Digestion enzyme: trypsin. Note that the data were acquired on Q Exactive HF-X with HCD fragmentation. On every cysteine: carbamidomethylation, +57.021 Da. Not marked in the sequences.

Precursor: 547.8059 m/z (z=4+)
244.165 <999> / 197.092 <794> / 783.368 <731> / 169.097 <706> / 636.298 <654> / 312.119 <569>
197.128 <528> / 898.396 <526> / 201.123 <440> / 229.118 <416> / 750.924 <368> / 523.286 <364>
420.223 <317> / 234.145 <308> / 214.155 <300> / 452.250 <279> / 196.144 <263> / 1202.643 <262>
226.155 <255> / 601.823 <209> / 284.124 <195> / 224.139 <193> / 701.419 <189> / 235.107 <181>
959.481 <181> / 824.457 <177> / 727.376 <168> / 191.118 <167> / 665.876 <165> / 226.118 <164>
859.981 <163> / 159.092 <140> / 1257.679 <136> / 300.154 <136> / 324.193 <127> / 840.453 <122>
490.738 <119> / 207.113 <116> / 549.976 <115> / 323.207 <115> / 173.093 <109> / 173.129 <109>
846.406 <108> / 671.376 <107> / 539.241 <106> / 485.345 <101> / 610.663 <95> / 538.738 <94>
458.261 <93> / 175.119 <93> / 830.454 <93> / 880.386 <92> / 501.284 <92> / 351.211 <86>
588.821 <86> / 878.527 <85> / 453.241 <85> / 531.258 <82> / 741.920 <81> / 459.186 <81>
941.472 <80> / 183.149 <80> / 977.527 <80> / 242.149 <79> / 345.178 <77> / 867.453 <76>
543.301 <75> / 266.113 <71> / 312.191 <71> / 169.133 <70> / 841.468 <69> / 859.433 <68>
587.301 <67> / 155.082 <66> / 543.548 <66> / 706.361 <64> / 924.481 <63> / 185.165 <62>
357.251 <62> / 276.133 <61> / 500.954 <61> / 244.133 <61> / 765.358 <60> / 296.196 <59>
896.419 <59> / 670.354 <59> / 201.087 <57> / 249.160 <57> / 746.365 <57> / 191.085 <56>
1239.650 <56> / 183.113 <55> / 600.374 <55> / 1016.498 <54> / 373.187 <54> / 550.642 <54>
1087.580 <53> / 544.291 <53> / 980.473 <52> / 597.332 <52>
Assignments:
- 214.155: a2
- 224.139: b2-H2O
- 226.155: y2-H2O
- 242.149: b2
- 244.165: y2
- 276.133: int(AFG)
- 300.154: int(VEA)
- 323.207: b3-H2O
- 324.193: b3-NH3
- 345.178: int(TDK)
- 351.211: y6++
- 357.251: y3
- 373.187: int(PQF)
- 452.250: b4-H2O
- 453.241: b4-NH3
- 458.261: int(TDKI)
- 485.345: y4
- 500.954: y13+++
- 501.284: int(KPQF)
- 523.286: b5-H2O
- 543.301: precursor-H2O++++
- 543.548: precursor-NH3++++
- 544.291: y9-H2O++
- 549.976: y14+++
- 597.332: b11-H2O++
- 600.374: y5
- 601.823: y10++
- 665.876: y11++
- 670.354: b6-H2O
- 671.376: b12-NH3++
- 701.419: y6
- 727.376: b7-H2O
- 741.920: y13-H2O++
- 750.924: y13++
- 824.457: y14++
- 830.454: y7
- 840.453: b8-H2O
- 859.981: y15++
- 977.527: y8
- 1087.580: y9-H2O
- 1202.643: y10
Suggested sequence: QIVEAFGIKPQFETDKIPK (very high)
Molecular formula: C102H162N24O29
Theoretical neutral mass: 2187.1940 Da
Error: +0.2 ppm
Share of listed intensity explained: 38%
Bonds covered: 13 of 18
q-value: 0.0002